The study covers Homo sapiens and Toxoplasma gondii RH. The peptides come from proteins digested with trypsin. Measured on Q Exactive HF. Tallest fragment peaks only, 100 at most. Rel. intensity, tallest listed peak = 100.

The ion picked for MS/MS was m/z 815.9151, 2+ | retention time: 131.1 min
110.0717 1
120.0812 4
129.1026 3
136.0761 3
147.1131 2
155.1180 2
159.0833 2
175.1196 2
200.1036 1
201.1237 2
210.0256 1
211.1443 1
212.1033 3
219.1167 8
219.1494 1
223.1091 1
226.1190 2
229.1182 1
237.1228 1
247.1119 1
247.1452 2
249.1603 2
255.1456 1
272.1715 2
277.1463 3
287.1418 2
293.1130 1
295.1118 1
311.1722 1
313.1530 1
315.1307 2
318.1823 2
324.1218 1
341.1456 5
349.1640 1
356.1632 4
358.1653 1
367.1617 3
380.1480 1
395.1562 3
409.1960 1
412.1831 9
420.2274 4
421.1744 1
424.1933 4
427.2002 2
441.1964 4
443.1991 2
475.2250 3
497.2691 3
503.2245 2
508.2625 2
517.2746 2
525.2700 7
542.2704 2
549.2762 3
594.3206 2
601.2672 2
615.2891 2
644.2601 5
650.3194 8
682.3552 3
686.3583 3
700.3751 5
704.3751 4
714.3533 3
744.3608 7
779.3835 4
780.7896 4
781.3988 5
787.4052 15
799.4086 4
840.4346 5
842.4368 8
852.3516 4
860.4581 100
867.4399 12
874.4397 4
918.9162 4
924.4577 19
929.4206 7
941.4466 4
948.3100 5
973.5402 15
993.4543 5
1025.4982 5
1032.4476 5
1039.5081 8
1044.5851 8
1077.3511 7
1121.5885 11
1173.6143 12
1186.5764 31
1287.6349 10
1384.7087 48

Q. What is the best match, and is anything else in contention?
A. M[Oxidation]VPNEALPLTEC[Carbamidomethyl]LK
Reliability: secure
Competing matches: none close

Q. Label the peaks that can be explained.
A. 129.1026 is y1-H2O; 147.1131 is y1; 219.1167 is a2; 247.1119 is b2; 311.1722 is internal VPN; 315.1307 is internal NEA; 341.1456 is internal PNE; 412.1831 is internal PNEA; 420.2274 is y3; 525.2700 is internal PNEAL; 549.2762 is y4; 601.2672 is internal PLTEC[Carbamidomethyl]; 650.3194 is y5; 714.3533 is internal PLTEC[Carbamidomethyl]L; 842.4368 is y7-H2O; 860.4581 is y7; 973.5402 is y8; 1044.5851 is y9; 1173.6143 is y10; 1384.7087 is y12

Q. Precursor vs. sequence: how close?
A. Calc. m/z 815.9126, error +3.1 ppm.

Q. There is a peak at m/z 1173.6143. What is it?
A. The identity of the m/z 1173.6143 peak is y10: the last 10 residues (EALPLTECLK), charge 1+.